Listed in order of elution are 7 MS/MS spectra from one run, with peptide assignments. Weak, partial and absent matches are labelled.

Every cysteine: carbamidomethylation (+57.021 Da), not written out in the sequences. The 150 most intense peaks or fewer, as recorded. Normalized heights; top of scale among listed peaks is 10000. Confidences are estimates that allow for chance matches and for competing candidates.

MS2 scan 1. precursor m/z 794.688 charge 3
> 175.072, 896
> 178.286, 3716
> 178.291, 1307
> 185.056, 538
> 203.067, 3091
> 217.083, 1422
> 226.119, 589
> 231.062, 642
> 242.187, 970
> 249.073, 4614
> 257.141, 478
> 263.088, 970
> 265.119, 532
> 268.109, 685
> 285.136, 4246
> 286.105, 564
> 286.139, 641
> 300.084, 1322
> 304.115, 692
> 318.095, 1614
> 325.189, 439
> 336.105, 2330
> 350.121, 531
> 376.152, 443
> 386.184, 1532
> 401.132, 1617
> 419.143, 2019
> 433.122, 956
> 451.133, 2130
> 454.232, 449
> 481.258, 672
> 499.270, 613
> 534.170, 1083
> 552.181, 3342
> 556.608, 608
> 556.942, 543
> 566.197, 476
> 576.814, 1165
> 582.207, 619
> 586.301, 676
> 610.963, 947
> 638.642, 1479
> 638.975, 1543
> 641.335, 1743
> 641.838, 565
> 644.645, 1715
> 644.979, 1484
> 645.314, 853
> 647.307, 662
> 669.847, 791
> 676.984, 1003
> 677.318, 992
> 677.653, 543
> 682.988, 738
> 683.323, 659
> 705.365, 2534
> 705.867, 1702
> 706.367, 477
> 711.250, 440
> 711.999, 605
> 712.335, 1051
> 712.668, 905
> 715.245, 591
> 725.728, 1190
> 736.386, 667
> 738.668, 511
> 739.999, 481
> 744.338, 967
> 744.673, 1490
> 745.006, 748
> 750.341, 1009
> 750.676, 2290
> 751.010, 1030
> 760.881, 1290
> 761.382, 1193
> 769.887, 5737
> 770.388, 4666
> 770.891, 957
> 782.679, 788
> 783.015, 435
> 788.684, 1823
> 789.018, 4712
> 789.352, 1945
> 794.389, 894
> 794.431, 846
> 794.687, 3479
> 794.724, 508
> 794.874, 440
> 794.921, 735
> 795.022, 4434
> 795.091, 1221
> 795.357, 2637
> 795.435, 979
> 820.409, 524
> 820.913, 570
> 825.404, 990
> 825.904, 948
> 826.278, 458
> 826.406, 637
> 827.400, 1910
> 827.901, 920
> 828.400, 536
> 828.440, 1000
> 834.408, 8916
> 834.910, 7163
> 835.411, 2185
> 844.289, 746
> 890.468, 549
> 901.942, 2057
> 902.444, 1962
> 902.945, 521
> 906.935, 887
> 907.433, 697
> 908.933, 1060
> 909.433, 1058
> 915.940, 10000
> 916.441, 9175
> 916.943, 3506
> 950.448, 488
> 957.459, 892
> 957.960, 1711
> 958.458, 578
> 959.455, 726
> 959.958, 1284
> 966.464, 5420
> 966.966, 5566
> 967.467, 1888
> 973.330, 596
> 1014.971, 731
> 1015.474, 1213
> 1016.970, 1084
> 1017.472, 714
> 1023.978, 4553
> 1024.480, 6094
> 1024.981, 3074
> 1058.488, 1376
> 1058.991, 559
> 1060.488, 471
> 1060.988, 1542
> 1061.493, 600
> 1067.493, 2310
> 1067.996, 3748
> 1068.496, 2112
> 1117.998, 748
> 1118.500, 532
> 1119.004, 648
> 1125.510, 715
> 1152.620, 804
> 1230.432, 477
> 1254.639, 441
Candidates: no reliable match

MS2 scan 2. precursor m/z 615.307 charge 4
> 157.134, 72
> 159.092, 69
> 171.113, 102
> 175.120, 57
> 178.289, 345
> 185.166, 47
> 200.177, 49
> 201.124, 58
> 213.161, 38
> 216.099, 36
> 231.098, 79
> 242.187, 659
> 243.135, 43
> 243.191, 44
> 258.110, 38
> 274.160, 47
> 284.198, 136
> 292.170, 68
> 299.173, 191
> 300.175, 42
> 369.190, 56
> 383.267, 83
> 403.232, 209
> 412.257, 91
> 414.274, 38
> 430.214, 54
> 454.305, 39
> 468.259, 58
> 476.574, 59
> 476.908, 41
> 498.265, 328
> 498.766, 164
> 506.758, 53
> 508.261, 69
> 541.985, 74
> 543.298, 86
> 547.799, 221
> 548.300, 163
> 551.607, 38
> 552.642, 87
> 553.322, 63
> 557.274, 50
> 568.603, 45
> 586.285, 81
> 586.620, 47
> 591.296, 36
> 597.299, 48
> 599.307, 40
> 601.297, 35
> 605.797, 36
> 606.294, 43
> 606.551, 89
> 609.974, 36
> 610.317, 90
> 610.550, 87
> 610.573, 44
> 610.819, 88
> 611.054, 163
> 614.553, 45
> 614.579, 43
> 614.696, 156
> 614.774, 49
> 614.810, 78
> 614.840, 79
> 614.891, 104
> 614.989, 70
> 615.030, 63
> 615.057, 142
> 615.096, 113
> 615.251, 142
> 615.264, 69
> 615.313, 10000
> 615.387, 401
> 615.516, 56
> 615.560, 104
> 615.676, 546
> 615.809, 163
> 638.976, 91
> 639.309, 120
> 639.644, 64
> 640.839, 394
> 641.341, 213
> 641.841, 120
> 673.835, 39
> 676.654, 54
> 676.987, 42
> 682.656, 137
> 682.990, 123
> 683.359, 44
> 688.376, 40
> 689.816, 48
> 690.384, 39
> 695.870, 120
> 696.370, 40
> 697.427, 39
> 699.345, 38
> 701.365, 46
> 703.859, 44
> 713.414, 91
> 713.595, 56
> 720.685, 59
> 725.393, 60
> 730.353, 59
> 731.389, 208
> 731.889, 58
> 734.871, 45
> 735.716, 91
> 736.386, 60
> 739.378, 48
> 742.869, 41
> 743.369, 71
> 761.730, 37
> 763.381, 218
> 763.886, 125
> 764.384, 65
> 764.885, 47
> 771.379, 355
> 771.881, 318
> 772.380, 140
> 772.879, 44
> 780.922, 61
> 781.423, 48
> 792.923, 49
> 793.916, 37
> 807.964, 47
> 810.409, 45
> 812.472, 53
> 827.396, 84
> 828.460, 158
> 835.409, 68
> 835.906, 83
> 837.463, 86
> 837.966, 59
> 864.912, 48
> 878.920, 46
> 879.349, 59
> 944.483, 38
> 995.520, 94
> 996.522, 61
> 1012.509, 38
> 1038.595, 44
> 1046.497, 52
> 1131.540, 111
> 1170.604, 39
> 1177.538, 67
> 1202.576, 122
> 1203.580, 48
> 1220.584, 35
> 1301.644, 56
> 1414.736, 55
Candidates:
  IGQLMGTSQGGM(+15.99)WVGTFHGLAHR isolated at M+1 | 99%
Modified residues: oxidation on M12
What each peak is: 159.092 immonium W; 171.113 b2; 175.120 y1; 299.173 b3; 300.175 b3 isotope; 412.257 b4; 430.214 internal-GQLM; 476.574 y12+++; 476.908 y12+++ isotope; 498.265 y9++; 498.766 y9++ isotope; 543.298 b5; 547.799 y10++; 548.300 y10++ isotope; 553.322 y5; 557.274 y15+++; 586.285 y16+++; 586.620 y16+++ isotope; 610.550 p-H2O++++; 615.057 p++++; 638.976 y18+++; 639.309 y18+++ isotope; 639.644 y18+++ 2nd isotope; 640.839 y11++; 641.341 y11++ isotope; 641.841 y11++ 2nd isotope; 682.656 y19+++; 682.990 y19+++ isotope; 683.359 b7-H2O; 690.384 y6; 701.365 b7; 739.378 y14-CH4SO++; 742.869 y13++; 743.369 y13++ isotope; 771.379 y14++; 771.881 y14++ isotope; 772.380 y14++ 2nd isotope; 772.879 y14++ 3rd isotope; 835.409 y15++; 835.906 y15++ isotope; 878.920 y16++; 995.520 y9; 996.522 y9 isotope; 1177.538 b12

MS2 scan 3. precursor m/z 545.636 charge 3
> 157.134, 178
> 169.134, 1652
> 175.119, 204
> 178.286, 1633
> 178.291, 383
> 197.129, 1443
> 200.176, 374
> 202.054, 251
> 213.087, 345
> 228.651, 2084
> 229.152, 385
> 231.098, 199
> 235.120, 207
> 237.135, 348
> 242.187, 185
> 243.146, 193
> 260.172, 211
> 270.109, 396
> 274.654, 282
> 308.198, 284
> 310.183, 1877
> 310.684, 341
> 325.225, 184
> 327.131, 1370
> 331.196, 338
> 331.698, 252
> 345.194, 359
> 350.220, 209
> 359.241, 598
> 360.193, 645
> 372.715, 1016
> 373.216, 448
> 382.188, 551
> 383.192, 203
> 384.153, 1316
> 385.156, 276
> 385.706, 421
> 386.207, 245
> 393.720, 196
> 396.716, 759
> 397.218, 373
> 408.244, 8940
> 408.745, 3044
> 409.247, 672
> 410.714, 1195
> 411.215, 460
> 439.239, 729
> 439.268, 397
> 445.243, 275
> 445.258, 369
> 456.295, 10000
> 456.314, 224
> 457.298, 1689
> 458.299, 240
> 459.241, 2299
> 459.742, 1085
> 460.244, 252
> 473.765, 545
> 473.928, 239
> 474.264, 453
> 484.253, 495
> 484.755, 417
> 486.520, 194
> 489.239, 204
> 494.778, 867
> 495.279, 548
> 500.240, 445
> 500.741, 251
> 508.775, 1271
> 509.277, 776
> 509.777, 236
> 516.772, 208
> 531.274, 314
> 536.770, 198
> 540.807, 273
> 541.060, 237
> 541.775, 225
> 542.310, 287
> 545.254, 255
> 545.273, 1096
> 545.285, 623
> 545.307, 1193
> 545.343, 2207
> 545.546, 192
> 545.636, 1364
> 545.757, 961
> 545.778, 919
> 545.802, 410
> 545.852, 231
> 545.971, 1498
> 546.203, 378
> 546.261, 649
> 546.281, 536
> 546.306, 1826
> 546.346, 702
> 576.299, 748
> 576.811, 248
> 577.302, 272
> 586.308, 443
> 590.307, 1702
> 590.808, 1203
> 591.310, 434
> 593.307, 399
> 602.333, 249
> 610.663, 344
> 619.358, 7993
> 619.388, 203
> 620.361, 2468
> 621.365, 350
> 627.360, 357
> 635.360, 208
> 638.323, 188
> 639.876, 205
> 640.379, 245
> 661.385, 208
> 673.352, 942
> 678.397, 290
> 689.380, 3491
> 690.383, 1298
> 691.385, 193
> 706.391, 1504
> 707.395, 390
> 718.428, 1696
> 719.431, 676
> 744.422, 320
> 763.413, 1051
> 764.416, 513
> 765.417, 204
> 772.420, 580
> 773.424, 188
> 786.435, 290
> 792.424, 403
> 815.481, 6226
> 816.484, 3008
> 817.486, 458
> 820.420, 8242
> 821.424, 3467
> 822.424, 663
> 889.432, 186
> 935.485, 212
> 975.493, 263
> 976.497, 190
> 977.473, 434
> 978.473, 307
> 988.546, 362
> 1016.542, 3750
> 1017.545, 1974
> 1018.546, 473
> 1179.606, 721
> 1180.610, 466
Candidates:
  FPHPPLMPVYPVAR(+14.02) | 80%
  something else | 20%
What each peak is: 169.134 internal-PV-CO; 197.129 internal-PV; 228.651 y4++; 229.152 y4++ isotope; 235.120 internal-PH; 243.146 y2-NH3; 260.172 y2; 308.198 internal-PPL; 310.183 y5++; 310.684 y5++ isotope; 345.194 b6++; 359.241 y3; 360.193 internal-PVY; 382.188 b3; 383.192 b3 isotope; 408.244 y7++; 408.745 y7++ isotope; 409.247 y7++ 2nd isotope; 410.714 b7++; 411.215 b7++ isotope; 439.239 internal-PPLM; 439.268 y4-NH3; 445.258 internal-HPPL; 456.295 y4; 457.298 y4 isotope; 458.299 y4 2nd isotope; 459.241 b8++; 459.742 b8++ isotope; 460.244 b8++ 2nd isotope; 473.765 y8++; 474.264 y8++ isotope; 508.775 b9++; 509.277 b9++ isotope; 509.777 b9++ 2nd isotope; 542.310 internal-PHPPL; 545.636 p+++; 576.299 b5; 577.302 b5 isotope; 590.307 b10++; 590.808 b10++ isotope; 591.310 b10++ 2nd isotope; 602.333 y5-NH3; 619.358 y5; 620.361 y5 isotope; 621.365 y5 2nd isotope; 627.360 y11++; 635.360 internal-PPLMPV; 661.385 a6; 673.352 internal-PHPPLM; 689.380 b6; 690.383 b6 isotope; 691.385 b6 2nd isotope; 718.428 y6; 719.431 y6 isotope; 744.422 y13++; 792.424 a7; 815.481 y7; 816.484 y7 isotope; 817.486 y7 2nd isotope; 820.420 b7; 821.424 b7 isotope; 822.424 b7 2nd isotope; 988.546 a9; 1016.542 b9; 1017.545 b9 isotope; 1018.546 b9 2nd isotope; 1179.606 b10; 1180.610 b10 isotope

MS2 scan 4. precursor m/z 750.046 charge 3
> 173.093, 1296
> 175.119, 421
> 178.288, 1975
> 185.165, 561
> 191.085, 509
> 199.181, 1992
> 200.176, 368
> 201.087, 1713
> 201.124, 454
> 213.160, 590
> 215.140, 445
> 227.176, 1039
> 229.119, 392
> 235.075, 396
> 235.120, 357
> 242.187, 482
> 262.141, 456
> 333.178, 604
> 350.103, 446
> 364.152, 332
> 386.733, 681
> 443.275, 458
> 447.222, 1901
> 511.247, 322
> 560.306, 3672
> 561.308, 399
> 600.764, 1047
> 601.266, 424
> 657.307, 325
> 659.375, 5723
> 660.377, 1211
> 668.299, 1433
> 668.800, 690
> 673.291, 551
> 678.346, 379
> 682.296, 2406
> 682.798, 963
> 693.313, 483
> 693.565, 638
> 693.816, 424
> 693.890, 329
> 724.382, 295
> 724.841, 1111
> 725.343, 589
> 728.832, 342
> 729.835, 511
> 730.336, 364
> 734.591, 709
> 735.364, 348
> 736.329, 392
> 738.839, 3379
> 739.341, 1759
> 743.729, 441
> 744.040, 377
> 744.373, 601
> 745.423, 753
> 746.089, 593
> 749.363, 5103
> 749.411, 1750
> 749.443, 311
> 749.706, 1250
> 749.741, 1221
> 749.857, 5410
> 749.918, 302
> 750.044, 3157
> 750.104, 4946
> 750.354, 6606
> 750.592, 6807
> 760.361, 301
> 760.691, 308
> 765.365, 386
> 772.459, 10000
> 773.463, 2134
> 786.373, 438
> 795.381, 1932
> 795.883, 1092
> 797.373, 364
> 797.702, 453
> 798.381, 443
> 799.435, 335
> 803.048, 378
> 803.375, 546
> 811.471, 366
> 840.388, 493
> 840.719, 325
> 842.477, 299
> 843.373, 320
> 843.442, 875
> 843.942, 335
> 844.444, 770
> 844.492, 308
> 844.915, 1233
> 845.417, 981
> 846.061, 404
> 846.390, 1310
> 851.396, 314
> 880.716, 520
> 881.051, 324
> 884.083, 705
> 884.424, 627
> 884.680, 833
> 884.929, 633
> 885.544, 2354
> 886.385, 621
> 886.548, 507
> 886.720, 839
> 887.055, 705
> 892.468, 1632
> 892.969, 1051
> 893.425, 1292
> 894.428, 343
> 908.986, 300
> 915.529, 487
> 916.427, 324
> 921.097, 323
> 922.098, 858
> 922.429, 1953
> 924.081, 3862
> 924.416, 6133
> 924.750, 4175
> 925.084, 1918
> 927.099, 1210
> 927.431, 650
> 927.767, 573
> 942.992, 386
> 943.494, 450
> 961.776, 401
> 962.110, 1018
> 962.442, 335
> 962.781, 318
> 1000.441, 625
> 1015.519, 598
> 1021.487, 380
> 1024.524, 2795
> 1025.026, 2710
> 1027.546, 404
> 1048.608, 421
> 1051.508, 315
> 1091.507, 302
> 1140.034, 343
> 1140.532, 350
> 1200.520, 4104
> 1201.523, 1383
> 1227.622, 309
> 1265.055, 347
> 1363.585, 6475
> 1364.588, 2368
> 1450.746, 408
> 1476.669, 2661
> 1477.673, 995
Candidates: unassigned

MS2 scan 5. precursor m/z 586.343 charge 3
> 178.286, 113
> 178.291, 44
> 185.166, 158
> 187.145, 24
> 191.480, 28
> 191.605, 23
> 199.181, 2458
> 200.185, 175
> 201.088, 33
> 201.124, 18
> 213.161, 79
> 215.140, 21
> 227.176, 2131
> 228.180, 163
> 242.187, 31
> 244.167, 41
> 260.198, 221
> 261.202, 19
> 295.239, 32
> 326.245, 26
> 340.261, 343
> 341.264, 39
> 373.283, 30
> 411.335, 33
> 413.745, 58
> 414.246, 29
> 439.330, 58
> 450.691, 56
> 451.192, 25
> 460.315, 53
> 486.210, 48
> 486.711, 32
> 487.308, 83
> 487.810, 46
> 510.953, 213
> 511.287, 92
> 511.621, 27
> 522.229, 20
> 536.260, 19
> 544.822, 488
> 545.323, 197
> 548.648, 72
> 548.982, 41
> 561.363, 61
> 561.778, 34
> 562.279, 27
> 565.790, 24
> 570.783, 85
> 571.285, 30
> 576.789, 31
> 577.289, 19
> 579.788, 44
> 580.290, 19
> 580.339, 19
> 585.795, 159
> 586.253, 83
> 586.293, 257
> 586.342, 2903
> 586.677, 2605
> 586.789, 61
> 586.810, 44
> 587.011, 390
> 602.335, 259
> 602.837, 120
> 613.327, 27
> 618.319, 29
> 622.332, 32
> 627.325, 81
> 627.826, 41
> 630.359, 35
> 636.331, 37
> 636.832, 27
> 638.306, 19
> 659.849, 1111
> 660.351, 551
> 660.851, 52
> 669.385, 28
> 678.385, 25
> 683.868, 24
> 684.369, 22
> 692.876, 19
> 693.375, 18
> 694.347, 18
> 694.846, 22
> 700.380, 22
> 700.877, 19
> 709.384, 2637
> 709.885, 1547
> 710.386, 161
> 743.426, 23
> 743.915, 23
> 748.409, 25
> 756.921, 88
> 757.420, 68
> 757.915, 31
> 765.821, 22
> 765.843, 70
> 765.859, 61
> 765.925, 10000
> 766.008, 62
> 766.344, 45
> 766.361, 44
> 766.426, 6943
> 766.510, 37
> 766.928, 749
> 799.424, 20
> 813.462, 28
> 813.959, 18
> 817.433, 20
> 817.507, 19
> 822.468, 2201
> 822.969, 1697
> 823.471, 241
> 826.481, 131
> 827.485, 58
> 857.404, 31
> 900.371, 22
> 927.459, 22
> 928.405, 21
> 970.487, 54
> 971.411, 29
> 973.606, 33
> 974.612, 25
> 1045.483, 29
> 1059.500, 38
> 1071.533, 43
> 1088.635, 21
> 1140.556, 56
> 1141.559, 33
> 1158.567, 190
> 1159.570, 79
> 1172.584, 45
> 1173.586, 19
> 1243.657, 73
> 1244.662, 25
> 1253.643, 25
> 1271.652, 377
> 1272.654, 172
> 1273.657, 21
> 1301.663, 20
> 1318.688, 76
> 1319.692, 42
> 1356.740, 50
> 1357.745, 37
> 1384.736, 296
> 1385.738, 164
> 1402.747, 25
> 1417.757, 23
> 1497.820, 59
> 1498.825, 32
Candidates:
  ILLVDDDRE(+14.02)LTSLLK | 45%
  ILLVDDDR(+14.02)ELTSLLK | 20%
  ILLVDDD(+14.02)RELTSLLK | 20%
  something else | 15%
Positional isomers that this scan does not fully resolve.
What each peak is, assuming the first: 185.166 internal-LV-CO; 187.145 y3++; 199.181 a2; 200.185 a2 isotope; 201.124 internal-SL; 213.161 internal-LV; 215.140 internal-LT; 227.176 b2; 228.180 b2 isotope; 242.187 y2-H2O; 260.198 y2; 261.202 y2 isotope; 326.245 internal-LLV; 340.261 b3; 341.264 b3 isotope; 373.283 y3; 411.335 a4; 439.330 b4; 460.315 y4; 487.308 y8++; 487.810 y8++ isotope; 510.953 y13+++; 511.287 y13+++ isotope; 511.621 y13+++ 2nd isotope; 544.822 y9++; 545.323 y9++ isotope; 548.648 y14+++; 548.982 y14+++ isotope; 561.363 y5; 580.339 p-H2O+++; 586.342 p+++; 586.677 p+++ isotope; 587.011 p+++ 2nd isotope; 602.335 y10++; 602.837 y10++ isotope; 659.849 y11++; 660.351 y11++ isotope; 660.851 y11++ 2nd isotope; 669.385 b6; 683.868 b12-H2O++; 684.369 b12-H2O++ isotope; 692.876 b12++; 693.375 b12++ isotope; 700.380 y12-H2O++; 700.877 y12-H2O++ isotope; 709.384 y12++; 709.885 y12++ isotope; 710.386 y12++ 2nd isotope; 756.921 y13-H2O++; 757.420 y13-H2O++ isotope; 765.925 y13++; 813.462 y14-H2O++; 813.959 y14-H2O++ isotope; 817.507 y7; 822.468 y14++; 822.969 y14++ isotope; 823.471 y14++ 2nd isotope; 973.606 y8; 974.612 y8 isotope; 1088.635 y9; 1301.663 y11-NH3; 1318.688 y11; 1319.692 y11 isotope; 1356.740 a12; 1357.745 a12 isotope; 1384.736 b12; 1385.738 b12 isotope; 1417.757 y12; 1497.820 b13; 1498.825 b13 isotope

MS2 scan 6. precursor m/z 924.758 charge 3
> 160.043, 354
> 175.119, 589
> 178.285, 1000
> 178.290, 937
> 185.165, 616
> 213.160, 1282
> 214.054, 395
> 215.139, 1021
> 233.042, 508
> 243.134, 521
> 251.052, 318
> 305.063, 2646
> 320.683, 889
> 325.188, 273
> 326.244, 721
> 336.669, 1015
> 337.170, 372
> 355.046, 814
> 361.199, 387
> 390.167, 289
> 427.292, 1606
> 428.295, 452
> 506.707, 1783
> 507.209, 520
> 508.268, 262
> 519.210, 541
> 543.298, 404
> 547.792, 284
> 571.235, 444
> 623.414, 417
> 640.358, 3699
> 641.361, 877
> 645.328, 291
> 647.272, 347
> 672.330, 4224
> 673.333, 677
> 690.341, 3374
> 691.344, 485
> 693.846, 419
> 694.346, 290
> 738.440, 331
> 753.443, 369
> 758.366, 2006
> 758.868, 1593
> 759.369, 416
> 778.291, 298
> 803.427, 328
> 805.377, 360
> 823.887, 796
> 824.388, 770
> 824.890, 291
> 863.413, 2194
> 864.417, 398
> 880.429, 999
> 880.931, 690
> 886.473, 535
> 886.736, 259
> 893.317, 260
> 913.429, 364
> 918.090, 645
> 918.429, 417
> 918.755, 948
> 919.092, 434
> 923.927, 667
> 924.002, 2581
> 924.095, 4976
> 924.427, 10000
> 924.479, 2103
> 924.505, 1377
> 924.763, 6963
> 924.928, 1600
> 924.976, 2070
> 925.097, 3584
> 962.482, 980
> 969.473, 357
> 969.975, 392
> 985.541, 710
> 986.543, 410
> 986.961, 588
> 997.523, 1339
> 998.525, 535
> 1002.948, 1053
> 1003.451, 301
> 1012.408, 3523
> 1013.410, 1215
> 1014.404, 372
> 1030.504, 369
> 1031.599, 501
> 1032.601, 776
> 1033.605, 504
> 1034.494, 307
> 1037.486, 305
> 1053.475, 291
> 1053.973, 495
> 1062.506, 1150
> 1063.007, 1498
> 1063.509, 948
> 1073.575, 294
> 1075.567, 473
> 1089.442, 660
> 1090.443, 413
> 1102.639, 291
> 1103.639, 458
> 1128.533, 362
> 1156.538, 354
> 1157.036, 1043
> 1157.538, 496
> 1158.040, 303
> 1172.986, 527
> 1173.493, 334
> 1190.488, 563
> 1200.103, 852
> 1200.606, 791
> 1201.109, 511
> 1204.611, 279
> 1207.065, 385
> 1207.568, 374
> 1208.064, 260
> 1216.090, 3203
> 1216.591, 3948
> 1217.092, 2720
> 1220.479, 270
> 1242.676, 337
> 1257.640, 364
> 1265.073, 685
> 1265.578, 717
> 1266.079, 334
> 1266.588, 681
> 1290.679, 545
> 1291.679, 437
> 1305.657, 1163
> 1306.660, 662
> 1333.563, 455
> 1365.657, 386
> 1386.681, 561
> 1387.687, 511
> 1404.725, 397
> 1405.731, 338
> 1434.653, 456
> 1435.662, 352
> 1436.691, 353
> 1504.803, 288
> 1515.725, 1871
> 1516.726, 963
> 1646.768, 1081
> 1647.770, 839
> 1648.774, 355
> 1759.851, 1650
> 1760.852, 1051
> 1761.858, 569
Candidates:
  LEDTGMGEQM(+15.99)QEYAVSQVLHWFR isolated at M+2 | 65%
  LEDTGMGEQM(+15.99)Q(+0.98)EYAVSQVLHWFR isolated at M+1 | 10%
  LEDTGMGEQ(+0.98)M(+15.99)QEYAVSQVLHWFR isolated at M+1 | 10%
  something else | 15%
The 1 Da shift has two readings: isotope or deamidation.
What each peak is, assuming the first: 175.119 y1; 215.139 a2; 243.134 b2; 508.268 y3; 645.328 y4; 647.272 b6; 918.090 p-H2O+++; 918.429 p-H2O+++ isotope; 924.095 p+++; 924.427 p+++ isotope; 924.763 p+++ 2nd isotope; 925.097 p+++ 3rd isotope; 969.473 y15++; 969.975 y15++ isotope; 985.541 y7; 986.543 y7 isotope; 1030.504 y17-CH4SO++; 1062.506 y17++; 1063.007 y17++ isotope; 1063.509 y17++ 2nd isotope; 1156.538 y19++; 1157.036 y19++ isotope; 1157.538 y19++ 2nd isotope; 1158.040 y19++ 3rd isotope; 1207.065 y20++; 1207.568 y20++ isotope; 1208.064 y20++ 2nd isotope; 1242.676 y10

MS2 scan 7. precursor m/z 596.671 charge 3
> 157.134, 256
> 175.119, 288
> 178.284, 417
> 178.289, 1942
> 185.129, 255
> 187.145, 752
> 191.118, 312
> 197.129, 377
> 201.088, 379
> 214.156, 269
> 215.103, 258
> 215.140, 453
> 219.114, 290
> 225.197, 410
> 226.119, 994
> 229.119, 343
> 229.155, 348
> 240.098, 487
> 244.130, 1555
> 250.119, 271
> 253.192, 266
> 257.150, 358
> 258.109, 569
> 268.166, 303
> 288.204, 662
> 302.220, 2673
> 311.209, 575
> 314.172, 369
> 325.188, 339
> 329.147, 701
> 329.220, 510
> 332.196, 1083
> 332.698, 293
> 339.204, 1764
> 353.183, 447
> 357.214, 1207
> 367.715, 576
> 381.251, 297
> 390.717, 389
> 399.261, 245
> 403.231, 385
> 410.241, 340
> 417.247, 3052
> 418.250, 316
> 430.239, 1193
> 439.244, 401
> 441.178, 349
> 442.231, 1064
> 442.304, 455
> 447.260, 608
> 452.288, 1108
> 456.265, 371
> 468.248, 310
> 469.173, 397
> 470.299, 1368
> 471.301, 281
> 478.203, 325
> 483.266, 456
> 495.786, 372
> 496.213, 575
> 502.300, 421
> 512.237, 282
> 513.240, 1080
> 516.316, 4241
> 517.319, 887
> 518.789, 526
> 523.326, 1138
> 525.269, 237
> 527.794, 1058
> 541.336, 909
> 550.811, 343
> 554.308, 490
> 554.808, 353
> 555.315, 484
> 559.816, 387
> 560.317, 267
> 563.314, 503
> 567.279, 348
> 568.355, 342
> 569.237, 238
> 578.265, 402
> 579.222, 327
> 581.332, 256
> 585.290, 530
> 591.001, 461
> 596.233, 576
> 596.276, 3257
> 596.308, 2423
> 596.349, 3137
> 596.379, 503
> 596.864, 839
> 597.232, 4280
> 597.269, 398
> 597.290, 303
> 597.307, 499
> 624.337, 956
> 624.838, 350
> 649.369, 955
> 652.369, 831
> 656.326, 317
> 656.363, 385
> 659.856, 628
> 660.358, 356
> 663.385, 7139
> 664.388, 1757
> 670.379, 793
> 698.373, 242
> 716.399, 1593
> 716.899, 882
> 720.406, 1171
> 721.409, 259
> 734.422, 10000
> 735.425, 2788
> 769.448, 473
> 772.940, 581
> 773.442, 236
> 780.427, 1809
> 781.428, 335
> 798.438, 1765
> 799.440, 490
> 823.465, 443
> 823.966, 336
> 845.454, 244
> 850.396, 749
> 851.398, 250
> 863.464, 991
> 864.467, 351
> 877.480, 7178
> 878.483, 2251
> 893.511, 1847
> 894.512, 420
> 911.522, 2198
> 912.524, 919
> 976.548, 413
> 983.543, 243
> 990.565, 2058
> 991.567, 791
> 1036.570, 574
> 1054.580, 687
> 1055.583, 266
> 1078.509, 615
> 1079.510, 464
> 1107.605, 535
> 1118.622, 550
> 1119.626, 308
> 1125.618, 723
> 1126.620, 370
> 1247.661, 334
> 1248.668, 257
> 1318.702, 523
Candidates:
  AATILAEQLE(+14.02)AFVD(+14.02)LR | 80%
  AATILAEQLE(+14.02)AFVDLR(+14.02) | 5%
Positional isomers that this scan does not fully resolve.
What each peak is, assuming the first: 157.134 internal-LA-CO; 175.119 y1; 185.129 internal-LA; 187.145 internal-TI-CO; 191.118 internal-AF-CO; 197.129 internal-TI-H2O; 201.088 internal-AE; 215.103 internal-E(+14.02)A; 215.140 internal-TI; 219.114 internal-AF; 226.119 b3-H2O; 229.119 internal-VD(+14.02); 229.155 internal-LE(+14.02)-CO; 240.098 internal-EQ-H2O; 244.130 b3; 257.150 internal-LE(+14.02); 258.109 internal-EQ; 288.204 y2; 314.172 internal-LAE; 329.147 internal-AEQ; 329.220 a4; 332.196 y5++; 332.698 y5++ isotope; 339.204 b4-H2O; 357.214 b4; 367.715 y6++; 399.261 internal-ATIL; 417.247 y3; 418.250 y3 isotope; 430.239 y7-H2O++; 439.244 y7++; 442.231 internal-LAEQ; 442.304 a5; 452.288 b5-H2O; 470.299 b5; 471.301 b5 isotope; 495.786 y8++; 516.316 y4; 517.319 y4 isotope; 523.326 b6-H2O; 541.336 b6; 550.811 y9-H2O++; 559.816 y9++; 560.317 y9++ isotope; 624.337 y10++; 624.838 y10++ isotope; 652.369 b7-H2O; 659.856 y11++; 660.358 y11++ isotope; 663.385 y5; 664.388 y5 isotope; 670.379 b7; 716.399 y12++; 716.899 y12++ isotope; 734.422 y6; 735.425 y6 isotope; 772.940 y13++; 773.442 y13++ isotope; 780.427 b8-H2O; 781.428 b8-H2O isotope; 798.438 b8; 799.440 b8 isotope; 823.465 y14++; 823.966 y14++ isotope; 877.480 y7; 878.483 y7 isotope; 893.511 b9-H2O; 894.512 b9-H2O isotope; 911.522 b9; 912.524 b9 isotope; 990.565 y8; 991.567 y8 isotope; 1036.570 b10-H2O; 1054.580 b10; 1055.583 b10 isotope; 1107.605 b11-H2O; 1118.622 y9; 1119.626 y9 isotope; 1125.618 b11; 1126.620 b11 isotope; 1247.661 y10; 1248.668 y10 isotope; 1318.702 y11

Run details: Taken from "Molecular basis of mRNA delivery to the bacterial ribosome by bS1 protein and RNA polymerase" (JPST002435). Sample species: Escherichia coli. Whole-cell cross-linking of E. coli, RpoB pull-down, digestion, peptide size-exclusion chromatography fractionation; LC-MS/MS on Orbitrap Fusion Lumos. Experimental condition: fraction: peptide SEC fraction 8. Proteolysis was carried out with trypsin. Instrument used: Orbitrap Fusion Lumos. Fragmentation used: HCD.